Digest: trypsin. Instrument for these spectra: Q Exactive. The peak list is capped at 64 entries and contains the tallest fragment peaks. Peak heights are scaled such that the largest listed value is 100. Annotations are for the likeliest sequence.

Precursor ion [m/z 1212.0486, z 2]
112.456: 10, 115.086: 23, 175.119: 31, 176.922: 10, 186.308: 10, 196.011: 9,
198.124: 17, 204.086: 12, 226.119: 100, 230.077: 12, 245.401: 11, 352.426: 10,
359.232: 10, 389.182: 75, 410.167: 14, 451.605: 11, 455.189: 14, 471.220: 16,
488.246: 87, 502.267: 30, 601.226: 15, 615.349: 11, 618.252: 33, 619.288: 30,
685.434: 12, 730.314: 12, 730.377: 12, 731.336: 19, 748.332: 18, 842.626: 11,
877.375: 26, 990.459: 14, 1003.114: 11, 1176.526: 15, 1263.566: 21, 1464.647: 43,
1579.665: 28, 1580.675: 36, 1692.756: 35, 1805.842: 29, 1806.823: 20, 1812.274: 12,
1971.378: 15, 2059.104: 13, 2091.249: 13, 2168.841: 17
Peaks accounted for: {"175.119": "y1", "488.246": "y4", "619.288": "y5", "748.332": "y6", "877.375": "y7", "990.459": "y8", "1263.566": "y10", "1464.647": "y12", "1579.665": "y13", "1692.756": "y14", "1805.842": "y15", "230.077": "b2", "455.189": "b4", "618.252": "b5", "731.336": "b6", "471.220": "y4-NH3", "730.314": "y6-H2O", "601.226": "b5-NH3", "198.124": "int PQ-CO", "226.119": "int PQ", "389.182": "int PQY", "502.267": "int PQYL", "615.349": "int PQYLL", "730.377": "int PQYLLD", "1580.675": "y13 iso1"}
Peptide candidates:
#1 (+57.02)-GDPQYLLDSNSWIEEMPSER: 55%
#2 GD(+57.02)PQYLLDSNSWIEEMPSER: 20%
Observed mass: 2422.083 Da